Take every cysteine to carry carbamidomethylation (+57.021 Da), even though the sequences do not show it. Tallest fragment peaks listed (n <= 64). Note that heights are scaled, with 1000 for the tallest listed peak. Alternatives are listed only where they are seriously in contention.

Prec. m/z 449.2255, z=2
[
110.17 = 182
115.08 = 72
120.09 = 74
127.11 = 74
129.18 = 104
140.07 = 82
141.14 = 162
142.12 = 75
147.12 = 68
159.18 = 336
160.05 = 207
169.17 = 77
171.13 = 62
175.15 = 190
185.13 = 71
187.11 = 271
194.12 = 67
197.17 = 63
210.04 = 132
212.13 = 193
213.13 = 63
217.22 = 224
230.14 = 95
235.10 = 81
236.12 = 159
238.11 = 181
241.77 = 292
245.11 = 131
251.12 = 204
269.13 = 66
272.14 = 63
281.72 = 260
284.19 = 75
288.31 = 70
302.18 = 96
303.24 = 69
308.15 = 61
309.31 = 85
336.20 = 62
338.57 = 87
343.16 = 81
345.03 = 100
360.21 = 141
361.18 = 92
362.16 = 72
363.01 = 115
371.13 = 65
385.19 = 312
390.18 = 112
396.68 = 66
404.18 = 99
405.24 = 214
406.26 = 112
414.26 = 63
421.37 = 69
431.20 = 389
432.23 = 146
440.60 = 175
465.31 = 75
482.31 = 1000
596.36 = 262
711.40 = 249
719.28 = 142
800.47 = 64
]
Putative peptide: GEDNPPLR (prob. 0.99)
Modifications: none | Monoisotopic mass: 896.4352 Da | Mass error: +1.4 ppm | Residues whose order the peaks leave open: G1-E2
Marked peaks: y1+ = 175.15, y2+ = 288.31, y3+ = 385.19, y4+ = 482.31, y4++ = 241.77, y5+ = 596.36, y6+ = 711.40, b2+ = 187.11, b3+ = 302.18, y4-NH3+ = 465.31, b2-H2O+ = 169.17, b3-H2O+ = 284.19, a2+ = 159.18

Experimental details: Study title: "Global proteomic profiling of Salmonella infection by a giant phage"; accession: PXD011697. The sample was prepared from Salmonella phage SPN3US. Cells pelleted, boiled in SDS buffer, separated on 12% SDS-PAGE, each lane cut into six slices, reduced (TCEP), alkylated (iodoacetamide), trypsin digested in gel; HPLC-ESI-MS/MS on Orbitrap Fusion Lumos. Protease for the digest: trypsin. MS used: Orbitrap Fusion Lumos. Fragment m/z values are accurate only to about 0.5.